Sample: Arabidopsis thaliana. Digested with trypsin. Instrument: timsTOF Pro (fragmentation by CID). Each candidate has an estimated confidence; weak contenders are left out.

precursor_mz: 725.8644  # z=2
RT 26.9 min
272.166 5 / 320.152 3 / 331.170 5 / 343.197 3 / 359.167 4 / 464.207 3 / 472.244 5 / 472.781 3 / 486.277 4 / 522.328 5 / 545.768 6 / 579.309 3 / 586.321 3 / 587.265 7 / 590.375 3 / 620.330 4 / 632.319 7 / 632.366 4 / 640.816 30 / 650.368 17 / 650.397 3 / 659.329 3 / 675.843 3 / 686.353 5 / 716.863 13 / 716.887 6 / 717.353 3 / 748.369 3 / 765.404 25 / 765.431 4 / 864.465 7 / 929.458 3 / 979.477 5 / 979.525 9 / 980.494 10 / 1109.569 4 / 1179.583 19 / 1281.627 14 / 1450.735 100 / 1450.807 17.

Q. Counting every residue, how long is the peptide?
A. A total of 13 residues.

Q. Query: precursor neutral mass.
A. The neutral mass is 1449.714 Da, from (m/z − 1.00728) × 2.

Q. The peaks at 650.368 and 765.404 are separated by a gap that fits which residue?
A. Difference 115.036, in line with asparagine (N) with deamidation (residue mass 115.027).

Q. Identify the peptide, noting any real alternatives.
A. GLTAEDVN[Deamidated]EAFRK
Est. probability: 99%
Could also be: none close

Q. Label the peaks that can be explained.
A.
| m/z | ion |
|---|---|
| 272.166 | b3 |
| 343.197 | b4 |
| 472.244 | b5 |
| 545.768 | y9-H2O++ |
| 587.265 | b6 |
| 632.366 | y5-H2O |
| 640.816 | y11++ |
| 650.368 | y5 |
| 686.353 | b7 |
| 716.863 | prec-H2O++ |
| 717.353 | prec-NH3++ |
| 748.369 | y6-NH3 |
| 765.404 | y6 |
| 864.465 | y7 |
| 979.477 | y8 |
| 1179.583 | y10 |
| 1450.735 | prec |

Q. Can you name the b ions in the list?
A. b3, b4, b5, b6 and b7.

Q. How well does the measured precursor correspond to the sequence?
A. Against the calculated m/z of 725.8623, the error is +2.9 ppm.

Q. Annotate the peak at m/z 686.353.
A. mz=686.353; ion=b7; description=the first 7 residues (GLTAEDV), charge 1+

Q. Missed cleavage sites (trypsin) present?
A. 1 (after R12).